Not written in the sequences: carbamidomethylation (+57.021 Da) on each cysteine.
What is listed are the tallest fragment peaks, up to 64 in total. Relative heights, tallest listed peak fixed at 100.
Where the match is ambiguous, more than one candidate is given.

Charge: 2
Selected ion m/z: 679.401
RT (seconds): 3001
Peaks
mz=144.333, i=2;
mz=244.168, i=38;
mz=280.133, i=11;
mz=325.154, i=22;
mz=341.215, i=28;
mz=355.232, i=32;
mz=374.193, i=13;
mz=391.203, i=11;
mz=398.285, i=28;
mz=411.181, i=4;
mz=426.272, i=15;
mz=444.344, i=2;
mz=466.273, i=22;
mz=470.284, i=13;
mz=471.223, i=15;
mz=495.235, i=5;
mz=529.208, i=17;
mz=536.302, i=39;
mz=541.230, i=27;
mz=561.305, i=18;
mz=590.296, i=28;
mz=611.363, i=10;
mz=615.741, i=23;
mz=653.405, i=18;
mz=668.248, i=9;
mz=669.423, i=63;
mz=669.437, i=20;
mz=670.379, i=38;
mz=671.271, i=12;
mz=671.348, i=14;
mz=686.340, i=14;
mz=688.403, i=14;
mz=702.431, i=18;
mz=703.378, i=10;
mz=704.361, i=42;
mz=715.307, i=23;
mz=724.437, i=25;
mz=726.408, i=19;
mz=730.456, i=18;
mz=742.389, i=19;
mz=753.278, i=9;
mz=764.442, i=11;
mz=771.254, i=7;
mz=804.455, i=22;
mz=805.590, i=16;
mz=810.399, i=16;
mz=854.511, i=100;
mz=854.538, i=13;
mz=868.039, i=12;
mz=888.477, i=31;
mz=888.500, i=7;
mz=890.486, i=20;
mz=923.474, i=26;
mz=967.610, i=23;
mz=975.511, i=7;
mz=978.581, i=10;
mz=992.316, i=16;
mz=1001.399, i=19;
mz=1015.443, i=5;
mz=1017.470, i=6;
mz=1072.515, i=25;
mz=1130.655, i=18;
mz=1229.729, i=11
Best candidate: QVYLGQAGLLAPK
Assignment confidence: 0.99
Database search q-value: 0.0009
Source protein: 3-hydroxyisobutyrate dehydrogenase (CHLRE_14g630859v5, A0A2K3CYQ5)
Taxon: Chlamydomonas reinhardtii
Assignments:
244.168 → y2+
355.232 → int AGLL
391.203 → b3+
561.305 → b5+
669.423 → y7+
670.379 → p-H2O++
671.348 → b6-H2O+
742.389 → b7-H2O+
854.511 → y9+
967.610 → y10+
1130.655 → y11+
1229.729 → y12+

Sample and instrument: Proteolytic enzyme: trypsin. Spectrometer: Q Exactive.